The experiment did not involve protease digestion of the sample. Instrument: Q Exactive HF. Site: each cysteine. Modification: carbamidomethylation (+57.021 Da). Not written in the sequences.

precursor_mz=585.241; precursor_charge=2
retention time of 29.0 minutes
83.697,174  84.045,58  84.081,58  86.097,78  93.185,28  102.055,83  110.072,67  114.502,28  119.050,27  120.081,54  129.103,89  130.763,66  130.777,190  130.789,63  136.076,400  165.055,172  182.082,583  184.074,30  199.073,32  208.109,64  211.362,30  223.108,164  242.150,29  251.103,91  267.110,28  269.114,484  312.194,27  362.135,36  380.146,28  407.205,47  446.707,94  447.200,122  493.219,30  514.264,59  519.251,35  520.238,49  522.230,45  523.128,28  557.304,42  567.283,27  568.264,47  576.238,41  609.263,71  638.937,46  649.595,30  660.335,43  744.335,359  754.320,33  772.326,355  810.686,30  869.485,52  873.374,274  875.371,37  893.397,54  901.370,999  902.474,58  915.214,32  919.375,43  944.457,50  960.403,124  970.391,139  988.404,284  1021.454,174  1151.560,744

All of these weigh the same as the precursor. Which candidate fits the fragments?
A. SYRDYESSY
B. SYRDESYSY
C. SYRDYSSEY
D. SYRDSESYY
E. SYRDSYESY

Answer: E

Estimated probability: 99%
Interpreted peaks: 84.045 immonium E-H2O, 102.055 immonium E, 136.076 immonium Y, 182.082 y1, 223.108 a2, 251.103 b2, 269.114 y2, 380.146 y3-H2O, 407.205 b3, 522.230 b4, 576.238 precursor-H2O++, 609.263 b5, 744.335 a6, 754.320 b6-H2O, 772.326 b6, 873.374 a7, 901.370 b7, 919.375 y7, 960.403 a8, 970.391 b8-H2O, 988.404 b8